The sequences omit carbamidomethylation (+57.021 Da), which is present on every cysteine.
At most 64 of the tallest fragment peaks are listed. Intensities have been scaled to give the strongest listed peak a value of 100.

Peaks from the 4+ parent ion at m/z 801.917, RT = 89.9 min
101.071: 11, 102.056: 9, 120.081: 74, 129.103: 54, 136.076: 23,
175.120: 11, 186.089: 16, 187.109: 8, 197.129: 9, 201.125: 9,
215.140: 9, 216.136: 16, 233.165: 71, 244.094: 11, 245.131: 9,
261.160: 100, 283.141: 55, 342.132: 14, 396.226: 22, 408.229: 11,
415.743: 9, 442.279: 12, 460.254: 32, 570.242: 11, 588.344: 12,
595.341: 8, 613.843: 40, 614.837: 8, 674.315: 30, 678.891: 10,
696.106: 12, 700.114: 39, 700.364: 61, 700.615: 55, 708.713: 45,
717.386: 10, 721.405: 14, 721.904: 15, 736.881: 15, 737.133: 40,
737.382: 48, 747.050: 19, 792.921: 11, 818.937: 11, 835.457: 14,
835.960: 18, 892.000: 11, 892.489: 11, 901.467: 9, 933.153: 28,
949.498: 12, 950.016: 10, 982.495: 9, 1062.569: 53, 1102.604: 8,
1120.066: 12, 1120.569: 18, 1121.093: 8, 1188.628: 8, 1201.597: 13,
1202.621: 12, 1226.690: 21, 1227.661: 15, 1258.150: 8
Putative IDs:
1. LFFPGQLYDPEDLDISKPVAELEKPTSR: 0.99
Modified residues: none | Chemical formula: C147H226N34O46 | Calculated mass: 3203.6390 Da | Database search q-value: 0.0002 | Order not shown by the fragments: L1-F2, P4-Q6, P10-E11, D14-I15, S16-K17, P18-E21, P25-S27
Interpreted peaks: imm. Q 101.071 | imm. E 102.056 | imm. F 120.081 | imm. Y 136.076 | y1 175.120 | int(GQ) 186.089 | int(PV) 197.129 | int(IS) 201.125 | int(SK) 216.136 | a2 233.165 | int(FP) 245.131 | b2 261.160 | int(PGQ) 283.141 | int(DPE) 342.132 | int(PGQL) 396.226 | b3 408.229 | y7^2 415.743 | y4 460.254 | int(PEDLD) 570.242 | y5 588.344 | y11^2 613.843 | int(PGQLYD) 674.315 | y25^4 700.114 | y6-17 700.364 | y19^3 708.713 | y6 717.386 | y13^2 721.405 | y13^2 M+1 721.904 | y26^4 736.881 | y26^4 M+1 737.133 | y26^4 M+2 737.382 | y20^3 747.050 | y15^2 835.457 | y15^2 M+1 835.960 | y16^2 892.000 | y25^3 933.153 | y17^2 949.498 | y19^2 1062.569 | y20^2 1120.066 | y20^2 M+1 1120.569 | y21^2 1201.597 | y11 1226.690 | y22^2 1258.150

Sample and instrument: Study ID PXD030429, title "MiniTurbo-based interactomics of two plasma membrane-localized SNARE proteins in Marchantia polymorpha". Sample source (organism): Marchantia polymorpha. Peptides were produced with trypsin as the protease. Run on Q Exactive, fragmented with HCD.